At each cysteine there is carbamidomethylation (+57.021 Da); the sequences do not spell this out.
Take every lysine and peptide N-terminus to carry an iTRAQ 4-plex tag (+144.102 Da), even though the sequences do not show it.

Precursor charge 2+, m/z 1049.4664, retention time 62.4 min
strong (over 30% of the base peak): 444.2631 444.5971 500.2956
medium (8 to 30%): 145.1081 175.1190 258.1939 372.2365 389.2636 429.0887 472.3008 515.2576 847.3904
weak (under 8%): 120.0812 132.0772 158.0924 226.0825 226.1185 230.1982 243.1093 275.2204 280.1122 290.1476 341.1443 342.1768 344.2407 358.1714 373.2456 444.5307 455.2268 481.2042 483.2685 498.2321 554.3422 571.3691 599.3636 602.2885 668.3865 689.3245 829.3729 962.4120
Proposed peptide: LNQVCFDDDGTSSPQDR
Confidence: 99%
Alternatives: none
Formula: C82[13C]3H132N25[15N]O34S
Precursor error: -0.4 ppm
Explained intensity: 51%
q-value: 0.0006
Protein's organism: Homo sapiens
Measured neutral mass: 2096.918 Da
Residues whose order the peaks leave open: C5-D8, G10-T11, P14-Q15
Ions assigned:
175.1190	y1
290.1476	y2
515.2576	y4
602.2885	y5
689.3245	y6
847.3904	y8
962.4120	y9
258.1939	b1
372.2365	b2
500.2956	b3
599.3636	b4
158.0924	y1-NH3
498.2321	y4-NH3
829.3729	y8-H2O
483.2685	b3-NH3
230.1982	a1
344.2407	a2
472.3008	a3
571.3691	a4
226.1185	int. PQ
243.1093	int. NQ
341.1443	int. PQD
342.1768	int. NQV
120.0812	imm. F
145.1081	whole tag

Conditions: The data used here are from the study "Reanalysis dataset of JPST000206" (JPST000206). Species: Homo sapiens. Sample conditions: strain: HCT116; material: cells; extract: IMAC phosphopeptide enrichment; itraq mix: metastatic clone (116, 117) and non-metastatic parent clone (114, 115). Enzyme used for proteolysis: trypsin. Spectra from LTQ Orbitrap Velos.